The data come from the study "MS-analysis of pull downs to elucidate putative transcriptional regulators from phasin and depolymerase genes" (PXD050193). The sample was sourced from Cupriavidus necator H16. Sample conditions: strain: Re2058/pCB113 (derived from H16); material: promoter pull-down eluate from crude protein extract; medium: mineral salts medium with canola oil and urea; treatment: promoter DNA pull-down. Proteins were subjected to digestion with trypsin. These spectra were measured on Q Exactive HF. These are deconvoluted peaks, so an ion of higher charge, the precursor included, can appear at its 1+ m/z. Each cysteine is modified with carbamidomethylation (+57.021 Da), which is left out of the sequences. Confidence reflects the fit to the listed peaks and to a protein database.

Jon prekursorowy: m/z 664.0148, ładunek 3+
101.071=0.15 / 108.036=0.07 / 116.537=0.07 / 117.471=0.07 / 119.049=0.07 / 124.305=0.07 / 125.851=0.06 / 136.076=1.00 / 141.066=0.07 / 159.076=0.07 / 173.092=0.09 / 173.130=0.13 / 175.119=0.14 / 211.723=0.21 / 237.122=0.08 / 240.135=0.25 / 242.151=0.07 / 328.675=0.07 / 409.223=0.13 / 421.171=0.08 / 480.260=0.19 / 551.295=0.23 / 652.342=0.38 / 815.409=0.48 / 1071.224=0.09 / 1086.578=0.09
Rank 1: GTVYEQLLATVYTAAAYR (highly likely)
Modified residues: none | Explained intensity: 78% | Bond coverage: 8 of 17 | Measured neutral mass: 1989.023 Da
Identified fragments: y1 +R 175.12, y3 +AY 409.22, y4 +A 480.26, y5 +A 551.30, y6 +T 652.34, y7 +Y 815.41, y10 +ATV 1086.58, b2 +GT 159.08, b2-H2O 141.07, b3-H2O 240.14, internal-AT 173.09, internal-QL 242.15, internal-YEQ 421.17, immonium Q 101.07, immonium Y 136.08